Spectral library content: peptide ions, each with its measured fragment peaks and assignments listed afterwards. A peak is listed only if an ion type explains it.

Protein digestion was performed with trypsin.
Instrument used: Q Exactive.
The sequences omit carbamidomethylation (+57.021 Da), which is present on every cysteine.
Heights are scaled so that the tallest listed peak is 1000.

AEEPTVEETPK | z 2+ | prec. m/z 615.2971
171.114/87 (internal PT-CO)
173.093/793 (a(2))
181.098/75 (internal PT-H2O)
199.108/141 (internal PT)
201.088/1000 (b(2))
226.157/35 (y(2)-H2O)
244.167/381 (y(2))
259.093/54 (internal EE)
330.132/66 (b(3))
345.215/89 (y(3))
450.739/204 (y(8)(2+))
456.249/54 (y(4)-H2O)
474.263/79 (y(4))
585.290/59 (y(5)-H2O)
603.304/409 (y(5))
702.371/218 (y(6))
803.418/204 (y(7))
882.453/62 (y(8)-H2O)
900.472/750 (y(8))
1029.511/127 (y(9))
Match probability: 99%

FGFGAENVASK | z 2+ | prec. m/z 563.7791
84.045/40 (imm. E-H2O)
84.081/55 (imm. K-NH3)
101.108/25 (imm. K)
102.055/36 (imm. E)
120.081/1000 (imm. F)
129.102/111 (y(1)-H2O)
147.113/97 (y(1))
177.102/144 (a(2))
205.097/200 (b(2))
234.143/46 (y(2))
305.181/39 (y(3))
461.732/43 (y(9)(2+))
647.341/36 (y(6))
718.368/39 (y(7))
775.396/221 (y(8))
922.456/39 (y(9))
979.483/34 (y(10))
Match probability: 99%